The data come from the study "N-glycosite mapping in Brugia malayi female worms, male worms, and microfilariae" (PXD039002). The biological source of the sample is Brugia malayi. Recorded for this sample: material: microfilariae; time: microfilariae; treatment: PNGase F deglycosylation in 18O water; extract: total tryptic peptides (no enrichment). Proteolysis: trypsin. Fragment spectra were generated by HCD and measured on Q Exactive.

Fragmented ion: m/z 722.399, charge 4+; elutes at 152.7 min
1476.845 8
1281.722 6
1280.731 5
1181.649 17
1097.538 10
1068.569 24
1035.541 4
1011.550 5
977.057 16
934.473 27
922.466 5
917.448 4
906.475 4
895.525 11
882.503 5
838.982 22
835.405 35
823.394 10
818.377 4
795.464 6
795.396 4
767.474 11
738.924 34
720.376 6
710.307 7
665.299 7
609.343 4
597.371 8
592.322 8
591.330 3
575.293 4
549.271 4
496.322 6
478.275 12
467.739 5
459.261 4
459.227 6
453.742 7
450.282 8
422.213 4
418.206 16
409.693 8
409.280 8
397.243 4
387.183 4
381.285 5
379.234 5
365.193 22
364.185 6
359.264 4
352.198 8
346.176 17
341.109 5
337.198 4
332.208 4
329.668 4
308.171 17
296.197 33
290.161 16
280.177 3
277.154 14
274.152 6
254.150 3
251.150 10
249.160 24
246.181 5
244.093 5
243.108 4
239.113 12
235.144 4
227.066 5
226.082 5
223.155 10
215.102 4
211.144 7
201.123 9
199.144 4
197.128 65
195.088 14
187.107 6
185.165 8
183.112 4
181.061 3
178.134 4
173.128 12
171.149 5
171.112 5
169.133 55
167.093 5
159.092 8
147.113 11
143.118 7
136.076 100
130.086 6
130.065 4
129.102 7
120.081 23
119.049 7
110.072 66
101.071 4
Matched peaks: y1 +K at 147.113, y2 +V at 246.181, y3 +I at 359.264, y4 +H at 496.322, y5 +T at 597.371, y7 +GI at 767.474, y8 +N(+0.98) at 882.503, y9 +E at 1011.550, y10 +G at 1068.569, y11 +L at 1181.649, y11++ at 591.330, y12 +V at 1280.731, y14 +PV at 1476.845, y14++ at 738.924, y15++ +L at 795.464, y16++ +S at 838.982, y17++ +L at 895.525, y18++ +Y at 977.057, b2 +GL at 171.112, b3 +H at 308.171, b4 +G at 365.193, b5 +I at 478.275, b6 +N at 592.322, b7 +Q at 720.376, b8 +D at 835.405, b8++ at 418.206, b9 +V at 934.473, b9++ at 467.739, b10 +Y at 1097.538, b10++ at 549.271, y1-H2O at 129.102, y1-NH3 at 130.086, b3-H2O at 290.161, b6-NH3 at 575.293, b8-NH3 at 818.377, b8-NH3++ at 409.693, b9-NH3 at 917.448, b9-NH3++ at 459.227, a2 at 143.118, a3 at 280.177, a4 at 337.198, a5 at 450.282, a9 at 906.475, internal HG-CO at 167.093, internal PV-CO at 169.133, internal VV-CO at 171.149, internal LS-CO at 173.128, internal LS-H2O at 183.112, internal DV-CO at 187.107, internal HG at 195.088, internal PV at 197.128, internal VV at 199.144, internal LS at 201.123, internal LP at 211.144, internal DV at 215.102, internal LH-CO at 223.155, internal TH at 239.113, internal NQ at 243.108, internal QD at 244.093, internal YL-CO at 249.160, internal LH at 251.150, internal YL at 277.154, internal PVV at 296.197, internal YLS-H2O at 346.176, internal ITH at 352.198, internal YLS at 364.185, internal SLPV at 397.243, internal LPVV at 409.280, internal HGIN at 422.213, Q immonium at 101.071, H immonium at 110.072, Y immonium at 136.076
Best candidate: GLHGINQDVYLSLPVVLGEN(+0.98)GITHIVK
Match confidence: 0.99
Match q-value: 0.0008; Order taken from the database: G1-L2, P14-V15, G21-I22